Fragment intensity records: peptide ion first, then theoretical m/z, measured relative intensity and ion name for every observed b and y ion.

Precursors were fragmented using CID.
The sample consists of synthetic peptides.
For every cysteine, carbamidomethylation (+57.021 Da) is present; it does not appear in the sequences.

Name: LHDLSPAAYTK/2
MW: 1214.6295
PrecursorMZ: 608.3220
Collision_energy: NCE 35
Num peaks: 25
248.1605 2 y2
251.1503 41 b2
332.1767 1 b6++
366.1772 18 b3
369.1951 1 y7++
411.2238 4 y3
425.7371 1 y8++
479.2613 10 b4
482.2609 2 y4
483.2505 1 y9++
484.7455 1 b9++
535.2693 1 b10++
551.7800 50 y10++
553.2980 1 y5
566.2933 10 b5
650.3508 21 y6
663.3461 1 b6
734.3832 1 b7
737.3828 26 y7
805.4203 5 b8
850.4669 26 y8
965.4938 100 y9
968.4836 6 b9
1069.5312 2 b10
1102.5527 1 y10

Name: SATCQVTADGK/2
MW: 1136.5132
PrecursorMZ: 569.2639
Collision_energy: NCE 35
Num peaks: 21
204.1343 10 y2
246.1266 1 y5++
260.1241 4 b3
319.1612 11 y3
390.1983 15 y4
420.1548 3 b4
439.7055 7 y8++
490.2293 100 y9++
491.2460 37 y5
525.7479 6 y10++
548.2133 7 b5
590.3144 17 y6
647.2817 14 b6
718.3730 18 y7
748.3294 6 b7
819.3665 8 b8
878.4036 19 y8
934.3935 14 b9
979.4513 12 y9
991.4149 2 b10
1050.4884 1 y10

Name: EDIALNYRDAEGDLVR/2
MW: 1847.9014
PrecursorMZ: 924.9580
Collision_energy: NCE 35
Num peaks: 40
274.1874 1 y2
358.1609 1 b3
387.2714 15 y3
429.1980 1 b4
488.2484 1 b8++
502.2984 1 y4
515.7675 1 y9++
542.2820 1 b5
559.3198 9 y5
581.2804 1 b10++
597.2991 1 y10++
645.8017 1 b11++
654.3206 2 y11++
656.3250 1 b6
674.3124 1 b12++
688.3624 1 y6
710.8626 3 y12++
731.8259 1 b13++
746.3812 3 y13++
759.3995 18 y7
788.3679 1 b14++
802.9232 100 y14++
819.3883 1 b7
837.9021 1 b15++
860.4366 11 y15++
874.4265 4 y8
975.4894 3 b8
1030.5276 1 y9
1090.5164 14 b9
1161.5535 1 b10
1193.5909 1 y10
1290.5961 11 b11
1307.6339 1 y11
1347.6176 1 b12
1420.7179 1 y12
1462.6445 15 b13
1491.7550 1 y13
1575.7285 1 b14
1604.8391 1 y14
1674.7970 3 b15

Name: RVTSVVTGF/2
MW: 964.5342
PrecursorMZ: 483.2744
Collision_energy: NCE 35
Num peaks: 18
166.0863 28 y1
223.1077 37 y2
256.1768 1 b2
272.1661 1 b5++
321.7003 2 b6++
324.1554 79 y3
357.2245 2 b3
372.2242 5 b7++
400.7349 13 b8++
423.2238 23 y4
444.2565 3 b4
522.2922 2 y5
543.3250 23 b5
609.3243 1 y6
642.3933 100 b6
710.3719 1 y7
743.4410 62 b7
800.4625 51 b8

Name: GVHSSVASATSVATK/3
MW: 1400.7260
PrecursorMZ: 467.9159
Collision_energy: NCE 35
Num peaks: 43
147.1128 2 y1
157.0972 2 b2
160.1024 1 y3++
191.0977 1 b4++
209.6366 1 y4++
234.6137 1 b5++
248.1605 9 y2
253.1527 3 y5++
284.1479 5 b6++
294.1561 12 b3
303.6765 13 y6++
319.1976 12 y3
319.6665 31 b7++
339.1951 10 y7++
363.1825 21 b8++
381.1881 7 b4
382.7111 33 y8++
398.7010 79 b9++
418.2296 38 y9++
418.2660 38 y4
449.2249 35 b10++
467.7638 1 y10++
468.2201 1 b5
492.7409 5 b11++
505.2980 44 y5
511.2798 1 y11++
542.2751 6 b12++
554.7958 1 y12++
567.2885 25 b6
577.7936 16 b13++
606.3457 100 y6
623.3253 1 y13++
628.3175 12 b14++
638.3256 50 b7
677.3828 13 y7
725.3577 13 b8
764.4149 14 y8
796.3948 5 b9
835.4520 2 y9
897.4424 1 b10
934.5204 1 y10
984.4745 1 b11
1154.5801 1 b13

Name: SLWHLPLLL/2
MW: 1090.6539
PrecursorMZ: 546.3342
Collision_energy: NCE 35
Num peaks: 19
201.1234 1 b2
245.1860 10 y2
319.1765 1 b5++
353.2365 1 y6++
358.2700 1 y3
367.7029 1 b6++
387.2027 1 b3
424.2449 6 b7++
446.2762 2 y7++
455.3228 5 y4
480.7869 100 b8++
524.2616 2 b4
568.4069 1 y5
637.3456 6 b5
705.4658 1 y6
734.3984 1 b6
847.4825 25 b7
891.5451 7 y7
960.5665 25 b8

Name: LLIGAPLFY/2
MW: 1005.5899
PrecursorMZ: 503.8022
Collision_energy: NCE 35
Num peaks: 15
182.0812 49 y1
227.1754 9 b2
329.1496 14 y2
340.2595 11 b3
397.2809 2 b4
442.2336 28 y3
468.3181 14 b5
539.2864 15 y4
565.3708 45 b6
610.3235 1 y5
667.3450 5 y6
678.4549 7 b7
780.4291 4 y7
825.5233 100 b8
893.5131 5 y8